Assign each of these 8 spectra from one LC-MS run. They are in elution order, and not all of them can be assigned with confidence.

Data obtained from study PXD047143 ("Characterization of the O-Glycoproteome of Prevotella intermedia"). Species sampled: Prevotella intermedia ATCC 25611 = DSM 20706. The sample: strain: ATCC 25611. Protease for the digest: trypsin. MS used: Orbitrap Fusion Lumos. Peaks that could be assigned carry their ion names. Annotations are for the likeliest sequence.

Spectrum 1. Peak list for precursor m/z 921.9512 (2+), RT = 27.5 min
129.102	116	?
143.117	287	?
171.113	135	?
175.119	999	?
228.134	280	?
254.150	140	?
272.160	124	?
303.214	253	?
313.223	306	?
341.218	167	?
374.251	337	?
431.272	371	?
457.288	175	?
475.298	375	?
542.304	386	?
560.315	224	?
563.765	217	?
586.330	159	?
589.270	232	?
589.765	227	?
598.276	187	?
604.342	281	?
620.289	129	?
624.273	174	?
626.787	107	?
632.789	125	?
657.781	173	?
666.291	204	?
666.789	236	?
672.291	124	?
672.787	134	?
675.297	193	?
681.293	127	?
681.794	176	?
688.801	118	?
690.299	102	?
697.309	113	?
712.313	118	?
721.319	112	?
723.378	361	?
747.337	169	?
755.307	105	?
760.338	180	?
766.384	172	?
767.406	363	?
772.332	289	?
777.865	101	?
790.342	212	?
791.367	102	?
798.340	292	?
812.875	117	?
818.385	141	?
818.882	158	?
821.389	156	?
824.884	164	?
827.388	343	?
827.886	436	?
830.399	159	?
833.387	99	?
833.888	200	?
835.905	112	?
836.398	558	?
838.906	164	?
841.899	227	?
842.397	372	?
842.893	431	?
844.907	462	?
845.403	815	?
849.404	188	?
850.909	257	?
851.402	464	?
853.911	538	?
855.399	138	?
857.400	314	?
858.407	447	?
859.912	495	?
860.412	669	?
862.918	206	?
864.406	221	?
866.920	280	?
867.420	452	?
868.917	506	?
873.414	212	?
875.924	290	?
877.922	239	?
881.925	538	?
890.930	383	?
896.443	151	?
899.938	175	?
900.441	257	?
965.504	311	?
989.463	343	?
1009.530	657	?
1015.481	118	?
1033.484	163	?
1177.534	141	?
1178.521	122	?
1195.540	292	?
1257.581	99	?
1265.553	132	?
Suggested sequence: not identified

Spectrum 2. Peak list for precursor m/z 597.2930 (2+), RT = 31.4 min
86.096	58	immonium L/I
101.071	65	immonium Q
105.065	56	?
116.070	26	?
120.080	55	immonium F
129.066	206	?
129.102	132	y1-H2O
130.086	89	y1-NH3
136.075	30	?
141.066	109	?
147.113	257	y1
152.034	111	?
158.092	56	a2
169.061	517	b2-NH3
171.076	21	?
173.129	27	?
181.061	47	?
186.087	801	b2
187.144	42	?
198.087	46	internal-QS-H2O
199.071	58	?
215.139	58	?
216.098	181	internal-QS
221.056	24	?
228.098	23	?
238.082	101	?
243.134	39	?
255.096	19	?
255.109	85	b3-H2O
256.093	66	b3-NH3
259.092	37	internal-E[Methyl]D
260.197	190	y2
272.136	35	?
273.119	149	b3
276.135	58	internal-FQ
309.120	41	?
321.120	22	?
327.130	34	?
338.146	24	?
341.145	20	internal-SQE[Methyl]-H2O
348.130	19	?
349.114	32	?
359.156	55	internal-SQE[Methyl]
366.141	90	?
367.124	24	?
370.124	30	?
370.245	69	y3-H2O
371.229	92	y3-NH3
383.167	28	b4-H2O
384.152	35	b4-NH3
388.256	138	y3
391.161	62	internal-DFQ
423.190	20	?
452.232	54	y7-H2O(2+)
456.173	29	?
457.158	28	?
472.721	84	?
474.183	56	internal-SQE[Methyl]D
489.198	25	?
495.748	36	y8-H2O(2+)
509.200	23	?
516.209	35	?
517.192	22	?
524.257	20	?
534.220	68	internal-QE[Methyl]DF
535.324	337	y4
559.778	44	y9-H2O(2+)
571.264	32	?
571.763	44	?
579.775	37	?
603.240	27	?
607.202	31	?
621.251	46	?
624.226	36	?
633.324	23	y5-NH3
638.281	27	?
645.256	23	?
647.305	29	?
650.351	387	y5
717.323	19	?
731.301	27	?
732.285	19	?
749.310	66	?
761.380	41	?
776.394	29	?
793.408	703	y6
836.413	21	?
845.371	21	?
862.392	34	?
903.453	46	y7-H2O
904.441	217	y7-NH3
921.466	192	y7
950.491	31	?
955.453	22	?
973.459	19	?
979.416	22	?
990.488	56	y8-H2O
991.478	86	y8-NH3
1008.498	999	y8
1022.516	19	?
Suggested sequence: GQSQE[Methyl]DFQLK 90%
Intensity explained: 74%

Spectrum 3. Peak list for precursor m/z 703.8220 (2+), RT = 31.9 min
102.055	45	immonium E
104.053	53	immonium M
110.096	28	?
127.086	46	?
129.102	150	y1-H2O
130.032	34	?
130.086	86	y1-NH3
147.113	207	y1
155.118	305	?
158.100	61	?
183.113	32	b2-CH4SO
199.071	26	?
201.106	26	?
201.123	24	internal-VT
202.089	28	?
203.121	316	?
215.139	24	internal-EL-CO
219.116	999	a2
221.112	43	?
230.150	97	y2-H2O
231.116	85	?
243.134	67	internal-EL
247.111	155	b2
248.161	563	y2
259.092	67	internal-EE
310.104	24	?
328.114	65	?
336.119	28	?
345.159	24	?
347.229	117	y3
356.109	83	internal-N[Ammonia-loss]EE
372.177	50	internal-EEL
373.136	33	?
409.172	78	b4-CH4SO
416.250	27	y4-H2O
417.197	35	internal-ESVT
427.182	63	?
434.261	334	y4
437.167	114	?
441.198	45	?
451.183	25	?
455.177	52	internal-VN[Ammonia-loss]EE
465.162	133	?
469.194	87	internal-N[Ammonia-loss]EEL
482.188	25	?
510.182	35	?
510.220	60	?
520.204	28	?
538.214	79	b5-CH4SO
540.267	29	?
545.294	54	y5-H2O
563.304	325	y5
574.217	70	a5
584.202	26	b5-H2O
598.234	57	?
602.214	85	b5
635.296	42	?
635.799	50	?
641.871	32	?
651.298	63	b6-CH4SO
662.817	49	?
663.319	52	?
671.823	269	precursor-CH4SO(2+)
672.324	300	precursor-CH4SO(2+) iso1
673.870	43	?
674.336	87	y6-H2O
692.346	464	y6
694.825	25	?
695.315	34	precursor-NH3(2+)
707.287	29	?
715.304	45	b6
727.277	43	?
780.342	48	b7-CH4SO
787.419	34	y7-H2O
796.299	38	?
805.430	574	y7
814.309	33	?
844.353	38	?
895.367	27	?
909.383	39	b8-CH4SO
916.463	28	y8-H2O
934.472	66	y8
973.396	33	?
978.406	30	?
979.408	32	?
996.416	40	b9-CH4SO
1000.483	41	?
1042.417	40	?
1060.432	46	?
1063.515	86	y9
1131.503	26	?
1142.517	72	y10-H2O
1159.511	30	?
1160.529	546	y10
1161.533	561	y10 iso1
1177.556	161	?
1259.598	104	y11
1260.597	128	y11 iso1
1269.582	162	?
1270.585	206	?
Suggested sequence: M[Oxidation]VN[Ammonia-loss]EELEESVTK 75%

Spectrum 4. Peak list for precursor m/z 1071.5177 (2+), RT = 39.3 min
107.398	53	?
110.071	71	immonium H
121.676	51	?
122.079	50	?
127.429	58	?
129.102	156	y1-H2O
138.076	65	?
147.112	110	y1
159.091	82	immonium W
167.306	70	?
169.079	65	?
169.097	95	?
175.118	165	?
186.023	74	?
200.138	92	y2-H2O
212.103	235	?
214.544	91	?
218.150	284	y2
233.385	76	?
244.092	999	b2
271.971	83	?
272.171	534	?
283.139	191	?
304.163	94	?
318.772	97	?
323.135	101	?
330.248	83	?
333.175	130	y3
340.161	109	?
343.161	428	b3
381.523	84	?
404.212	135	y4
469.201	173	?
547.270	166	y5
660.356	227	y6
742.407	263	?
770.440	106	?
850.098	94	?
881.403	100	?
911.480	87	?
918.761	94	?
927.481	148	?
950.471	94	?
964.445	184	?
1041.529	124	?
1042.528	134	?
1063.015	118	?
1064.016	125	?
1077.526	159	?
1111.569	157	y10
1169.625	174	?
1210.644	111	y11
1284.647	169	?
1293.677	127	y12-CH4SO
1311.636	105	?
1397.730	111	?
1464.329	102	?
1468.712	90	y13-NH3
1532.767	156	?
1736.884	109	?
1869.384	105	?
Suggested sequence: DQVWQQM[Oxidation]VTNHVLE[Methyl]ADAK 85%
Intensity explained: 38%

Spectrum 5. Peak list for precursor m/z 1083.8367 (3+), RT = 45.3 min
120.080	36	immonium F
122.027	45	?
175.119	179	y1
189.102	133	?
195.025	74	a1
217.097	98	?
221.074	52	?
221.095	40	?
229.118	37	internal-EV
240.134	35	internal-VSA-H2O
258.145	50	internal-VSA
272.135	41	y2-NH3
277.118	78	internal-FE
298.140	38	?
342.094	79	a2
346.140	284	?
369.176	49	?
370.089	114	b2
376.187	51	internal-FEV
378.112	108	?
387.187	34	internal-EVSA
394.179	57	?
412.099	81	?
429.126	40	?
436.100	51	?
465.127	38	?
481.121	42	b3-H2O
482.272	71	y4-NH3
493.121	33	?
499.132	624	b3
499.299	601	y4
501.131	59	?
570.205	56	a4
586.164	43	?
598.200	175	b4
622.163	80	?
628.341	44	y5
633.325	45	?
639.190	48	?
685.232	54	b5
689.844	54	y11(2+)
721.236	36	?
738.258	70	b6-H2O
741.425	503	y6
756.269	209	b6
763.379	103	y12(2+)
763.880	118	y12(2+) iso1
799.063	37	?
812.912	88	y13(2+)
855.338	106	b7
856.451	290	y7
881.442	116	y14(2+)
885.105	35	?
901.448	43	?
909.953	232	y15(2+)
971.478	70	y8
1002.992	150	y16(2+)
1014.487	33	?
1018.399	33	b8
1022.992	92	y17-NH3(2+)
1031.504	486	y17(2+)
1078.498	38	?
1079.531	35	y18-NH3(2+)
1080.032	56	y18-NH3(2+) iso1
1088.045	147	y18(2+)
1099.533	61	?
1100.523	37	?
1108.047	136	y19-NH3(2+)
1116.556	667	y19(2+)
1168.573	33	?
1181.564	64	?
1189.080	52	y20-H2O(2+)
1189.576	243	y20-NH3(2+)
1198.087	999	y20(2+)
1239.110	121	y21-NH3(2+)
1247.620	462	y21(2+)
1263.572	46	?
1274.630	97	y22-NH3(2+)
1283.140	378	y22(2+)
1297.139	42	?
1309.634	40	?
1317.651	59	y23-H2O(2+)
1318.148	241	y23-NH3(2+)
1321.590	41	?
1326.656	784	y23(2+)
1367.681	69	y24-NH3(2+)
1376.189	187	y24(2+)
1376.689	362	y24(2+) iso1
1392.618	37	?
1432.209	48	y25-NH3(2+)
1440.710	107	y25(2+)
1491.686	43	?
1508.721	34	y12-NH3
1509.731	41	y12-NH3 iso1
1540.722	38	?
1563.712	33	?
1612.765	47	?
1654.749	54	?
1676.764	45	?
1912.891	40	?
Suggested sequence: C[Cysteinyl]FEVSAVYGLGWGHVFNHRDDLEPINR 85%
Intensity explained: 82%

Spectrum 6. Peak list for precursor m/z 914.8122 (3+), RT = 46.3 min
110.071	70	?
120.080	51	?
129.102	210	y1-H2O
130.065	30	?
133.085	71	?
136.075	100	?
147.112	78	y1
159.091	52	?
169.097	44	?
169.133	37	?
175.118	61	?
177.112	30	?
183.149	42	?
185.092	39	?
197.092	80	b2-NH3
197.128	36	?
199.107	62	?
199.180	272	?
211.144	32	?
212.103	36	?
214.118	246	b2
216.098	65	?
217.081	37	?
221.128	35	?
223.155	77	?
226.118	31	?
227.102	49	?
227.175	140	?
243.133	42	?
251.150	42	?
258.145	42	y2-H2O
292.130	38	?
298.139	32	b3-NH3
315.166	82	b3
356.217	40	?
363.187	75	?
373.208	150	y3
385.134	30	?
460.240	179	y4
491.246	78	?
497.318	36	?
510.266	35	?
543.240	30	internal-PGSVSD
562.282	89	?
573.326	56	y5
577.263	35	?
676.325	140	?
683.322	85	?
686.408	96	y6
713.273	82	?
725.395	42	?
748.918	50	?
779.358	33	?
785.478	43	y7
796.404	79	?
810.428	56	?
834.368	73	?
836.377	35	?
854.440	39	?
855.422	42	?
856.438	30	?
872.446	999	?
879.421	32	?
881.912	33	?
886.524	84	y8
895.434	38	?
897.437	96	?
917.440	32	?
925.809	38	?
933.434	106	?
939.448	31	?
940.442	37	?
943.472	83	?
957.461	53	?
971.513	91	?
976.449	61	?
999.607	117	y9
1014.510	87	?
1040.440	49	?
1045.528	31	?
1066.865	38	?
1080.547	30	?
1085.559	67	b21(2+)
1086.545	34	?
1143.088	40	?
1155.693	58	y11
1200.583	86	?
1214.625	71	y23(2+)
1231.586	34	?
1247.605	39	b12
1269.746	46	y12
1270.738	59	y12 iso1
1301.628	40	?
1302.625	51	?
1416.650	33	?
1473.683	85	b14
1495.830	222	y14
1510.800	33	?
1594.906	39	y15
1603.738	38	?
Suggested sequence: VNTPGSVSDM[Dioxidation]KVPENGVLTVLISPEK 80%

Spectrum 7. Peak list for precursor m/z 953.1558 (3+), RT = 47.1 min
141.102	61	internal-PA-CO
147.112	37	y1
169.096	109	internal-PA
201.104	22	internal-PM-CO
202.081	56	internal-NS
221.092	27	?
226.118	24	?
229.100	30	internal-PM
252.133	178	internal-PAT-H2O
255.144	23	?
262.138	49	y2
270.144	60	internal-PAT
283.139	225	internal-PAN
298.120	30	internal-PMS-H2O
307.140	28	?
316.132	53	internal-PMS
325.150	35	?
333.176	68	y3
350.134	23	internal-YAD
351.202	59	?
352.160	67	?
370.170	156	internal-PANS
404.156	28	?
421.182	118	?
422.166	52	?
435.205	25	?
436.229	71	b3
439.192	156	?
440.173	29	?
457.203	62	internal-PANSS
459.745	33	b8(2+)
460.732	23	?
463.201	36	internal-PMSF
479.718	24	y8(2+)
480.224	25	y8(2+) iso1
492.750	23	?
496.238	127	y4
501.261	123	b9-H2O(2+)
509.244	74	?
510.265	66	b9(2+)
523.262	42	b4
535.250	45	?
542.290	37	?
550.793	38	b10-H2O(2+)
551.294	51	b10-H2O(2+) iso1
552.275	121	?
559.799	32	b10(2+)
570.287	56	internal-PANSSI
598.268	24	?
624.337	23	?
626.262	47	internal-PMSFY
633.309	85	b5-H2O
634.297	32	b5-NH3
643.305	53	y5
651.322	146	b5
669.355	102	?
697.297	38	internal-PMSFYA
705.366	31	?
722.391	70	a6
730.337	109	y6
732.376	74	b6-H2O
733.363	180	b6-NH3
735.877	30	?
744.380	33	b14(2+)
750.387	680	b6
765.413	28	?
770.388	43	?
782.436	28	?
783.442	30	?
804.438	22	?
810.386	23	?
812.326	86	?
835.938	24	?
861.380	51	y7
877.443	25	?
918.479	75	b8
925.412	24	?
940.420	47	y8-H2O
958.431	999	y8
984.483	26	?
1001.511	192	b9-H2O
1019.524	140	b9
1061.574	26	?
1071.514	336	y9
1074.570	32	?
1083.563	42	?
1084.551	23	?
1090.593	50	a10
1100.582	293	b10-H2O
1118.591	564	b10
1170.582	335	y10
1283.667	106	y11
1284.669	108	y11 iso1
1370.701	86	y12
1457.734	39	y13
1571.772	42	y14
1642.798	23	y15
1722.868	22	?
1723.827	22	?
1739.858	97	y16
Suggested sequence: [Carbamidomethyl]-QLHSQVPATVPANSSIVLPMSFYADK 70%; alternatively QLH[Carbamidomethyl]SQVPATVPANSSIVLPMSFYADK 5%
The site of the modification is ambiguous.

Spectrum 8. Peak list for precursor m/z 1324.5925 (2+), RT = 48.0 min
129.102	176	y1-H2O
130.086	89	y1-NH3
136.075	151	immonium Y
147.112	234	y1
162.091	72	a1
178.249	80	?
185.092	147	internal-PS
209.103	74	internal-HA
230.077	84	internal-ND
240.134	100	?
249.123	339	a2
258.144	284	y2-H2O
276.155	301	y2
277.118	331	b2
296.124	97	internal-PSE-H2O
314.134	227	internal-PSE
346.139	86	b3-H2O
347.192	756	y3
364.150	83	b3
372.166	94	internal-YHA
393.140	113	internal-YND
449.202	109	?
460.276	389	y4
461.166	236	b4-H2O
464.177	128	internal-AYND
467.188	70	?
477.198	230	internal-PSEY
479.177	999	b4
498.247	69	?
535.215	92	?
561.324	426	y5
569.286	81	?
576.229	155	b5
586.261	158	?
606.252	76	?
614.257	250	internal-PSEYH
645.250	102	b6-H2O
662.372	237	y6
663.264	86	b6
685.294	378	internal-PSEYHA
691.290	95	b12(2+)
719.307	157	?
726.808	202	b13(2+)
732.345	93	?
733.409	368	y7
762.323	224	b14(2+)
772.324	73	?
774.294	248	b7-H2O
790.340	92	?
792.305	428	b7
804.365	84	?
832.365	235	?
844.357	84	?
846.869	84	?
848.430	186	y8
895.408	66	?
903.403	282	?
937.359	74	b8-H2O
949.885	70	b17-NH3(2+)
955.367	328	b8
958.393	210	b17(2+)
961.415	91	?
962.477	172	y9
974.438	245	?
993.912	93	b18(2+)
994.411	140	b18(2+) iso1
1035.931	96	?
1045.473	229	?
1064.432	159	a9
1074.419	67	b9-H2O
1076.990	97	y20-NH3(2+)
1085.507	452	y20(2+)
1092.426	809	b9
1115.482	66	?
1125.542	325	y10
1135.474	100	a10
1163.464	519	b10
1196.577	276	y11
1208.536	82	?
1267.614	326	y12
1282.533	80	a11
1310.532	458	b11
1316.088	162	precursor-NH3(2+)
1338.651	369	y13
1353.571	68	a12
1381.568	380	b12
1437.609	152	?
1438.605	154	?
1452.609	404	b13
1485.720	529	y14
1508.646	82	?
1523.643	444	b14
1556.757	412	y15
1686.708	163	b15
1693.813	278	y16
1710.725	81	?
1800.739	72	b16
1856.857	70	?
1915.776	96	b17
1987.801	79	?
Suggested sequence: [Delta:H(2)C(2)]-YSSDPSEYHAFAAAYNDATTIAEK 65%